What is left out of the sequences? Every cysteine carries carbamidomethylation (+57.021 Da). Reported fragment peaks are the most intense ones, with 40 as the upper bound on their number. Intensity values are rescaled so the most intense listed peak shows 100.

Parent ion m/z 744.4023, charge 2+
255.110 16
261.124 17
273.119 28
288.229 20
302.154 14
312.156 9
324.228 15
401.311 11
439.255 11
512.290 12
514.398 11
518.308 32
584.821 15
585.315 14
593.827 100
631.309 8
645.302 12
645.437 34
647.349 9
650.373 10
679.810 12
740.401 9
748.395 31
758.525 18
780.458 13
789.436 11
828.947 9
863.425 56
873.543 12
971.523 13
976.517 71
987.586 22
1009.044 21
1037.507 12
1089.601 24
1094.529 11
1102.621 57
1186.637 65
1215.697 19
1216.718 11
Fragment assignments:
ion	m/z
y10^2+	593.827
y8	976.517
y10	1186.637
y7	863.425
y4	518.308
y6	748.395
y9	1089.601
int. LPL	324.228
y10-H2O^2+	584.821
y10-NH3^2+	585.315
b3	302.154
b5	512.290
int. PLLD	439.255
y11^2+	650.373
y5	647.349
b7	740.401
Possible identities:
- MGLPLLDTEPVFR [0.99]
Bond coverage: 8 of 12
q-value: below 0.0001
Species: Myxococcus xanthus
Observed mass: 1486.790 Da
Order not shown by the fragments: M1-G2, P10-R13

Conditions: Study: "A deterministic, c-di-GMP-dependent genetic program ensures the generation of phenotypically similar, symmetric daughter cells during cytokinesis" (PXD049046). Derived from Myxococcus xanthus. The digestion used trypsin. Run on Orbitrap Exploris 480, fragmented with HCD.